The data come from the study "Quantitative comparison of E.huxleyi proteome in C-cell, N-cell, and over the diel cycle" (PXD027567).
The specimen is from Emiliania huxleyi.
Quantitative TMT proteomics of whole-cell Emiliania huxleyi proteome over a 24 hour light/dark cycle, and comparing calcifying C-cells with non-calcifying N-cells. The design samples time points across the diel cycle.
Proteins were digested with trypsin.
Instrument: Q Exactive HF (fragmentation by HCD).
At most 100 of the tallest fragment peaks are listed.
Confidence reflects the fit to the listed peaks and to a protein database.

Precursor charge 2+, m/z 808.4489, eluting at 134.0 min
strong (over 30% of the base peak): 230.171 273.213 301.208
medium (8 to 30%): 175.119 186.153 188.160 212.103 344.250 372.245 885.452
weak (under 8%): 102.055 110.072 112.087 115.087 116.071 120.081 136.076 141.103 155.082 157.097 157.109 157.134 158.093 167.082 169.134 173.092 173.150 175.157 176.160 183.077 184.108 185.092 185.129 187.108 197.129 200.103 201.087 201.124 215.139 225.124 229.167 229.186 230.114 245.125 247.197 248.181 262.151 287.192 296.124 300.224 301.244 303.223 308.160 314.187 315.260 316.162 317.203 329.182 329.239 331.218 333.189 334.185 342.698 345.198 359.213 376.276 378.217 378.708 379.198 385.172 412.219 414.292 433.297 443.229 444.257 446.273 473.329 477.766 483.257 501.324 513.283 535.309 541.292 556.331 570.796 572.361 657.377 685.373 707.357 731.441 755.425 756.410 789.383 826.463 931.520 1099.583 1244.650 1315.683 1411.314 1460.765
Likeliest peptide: (tmt)-AAPSEAELTALASR
How sure: 99%
PTMs: a TMT 6/10/11-plex tag on the N-terminus
Chemical formula: C66[13C]4H119N18[15N]O24
Calculated monoisotopic mass: 1614.8780 Da
Precursor mass error: +3.3 ppm
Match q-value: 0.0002
Fragment matches:
102.055 → immonium E
112.087 → immonium R-NH3
157.109 → y(1)-H2O
158.093 → y(1)-NH3
175.119 → y(1)
230.171 → whole tag
245.125 → y(2)-NH3
262.151 → y(2)
273.213 → a(1)
301.208 → b(1)
316.162 → y(3)-NH3
333.189 → y(3)
344.250 → a(2)
372.245 → b(2)
385.172 → internal-APSE
446.273 → y(4)
556.331 → b(4)
657.377 → a(5)
685.373 → b(5)
731.441 → y(7)
756.410 → b(6)
885.452 → b(7)
931.520 → y(9)
1099.583 → b(9)
1244.650 → y(12)
1315.683 → y(13)